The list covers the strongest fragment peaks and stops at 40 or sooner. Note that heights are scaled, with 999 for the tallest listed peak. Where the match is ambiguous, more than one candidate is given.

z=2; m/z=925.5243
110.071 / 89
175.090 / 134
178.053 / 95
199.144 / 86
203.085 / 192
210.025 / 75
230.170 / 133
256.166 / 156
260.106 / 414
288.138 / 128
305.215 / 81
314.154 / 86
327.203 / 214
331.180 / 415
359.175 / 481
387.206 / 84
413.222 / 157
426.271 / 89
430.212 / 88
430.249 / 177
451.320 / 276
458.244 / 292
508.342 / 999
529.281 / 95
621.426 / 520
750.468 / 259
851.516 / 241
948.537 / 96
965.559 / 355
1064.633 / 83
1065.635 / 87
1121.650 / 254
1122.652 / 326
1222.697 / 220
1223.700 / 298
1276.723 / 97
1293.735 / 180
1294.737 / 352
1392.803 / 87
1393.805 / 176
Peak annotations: y2 at 508.342; y3 at 621.426; b4 at 359.175; a4 at 331.180; b3 at 260.106; y6 at 965.559; y8 isotope at 1122.652; y9 isotope at 1223.700; b5 at 458.244; y1 at 451.320; y4 at 750.468; y8 at 1121.650; y5 at 851.516; y9 at 1222.697; b2 at 203.085; y10 at 1293.735; a5 at 430.249; int(GVV) at 256.166; a2 at 175.090; int(MGV) at 288.138; y6-NH3 at 948.537; y11 at 1392.803; y7 isotope at 1065.635; int(VV) at 199.144; int(MGVV) at 387.206; y7 at 1064.633; cleaved tag at 305.215
First choice: AMGVVVATGVNTEIGK(+304.21)
Assignment confidence: 99%
Chemical formula: C74[13C]7H141N19[15N]2O25S | Calculated mass: 1849.0304 Da | Mass error: +2.0 ppm | Share of listed intensity explained: 80% | Bonds covered: 14 of 15 | From protein: Sarcoplasmic/endoplasmic reticulum calcium ATPase 2 (Atp2a2, O55143) | Protein positions: 219-234 | Residues the ladder does not order: A1-M2

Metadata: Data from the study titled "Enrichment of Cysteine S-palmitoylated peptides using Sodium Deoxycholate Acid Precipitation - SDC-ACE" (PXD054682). Organisms in this study: Acyrthosiphon pisum and Mus musculus. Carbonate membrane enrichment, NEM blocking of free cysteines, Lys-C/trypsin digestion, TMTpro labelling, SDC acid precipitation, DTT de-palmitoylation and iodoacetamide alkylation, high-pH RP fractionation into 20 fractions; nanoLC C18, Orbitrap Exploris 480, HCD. The peptides come from proteins digested with trypsin. Fragment ions were generated by HCD.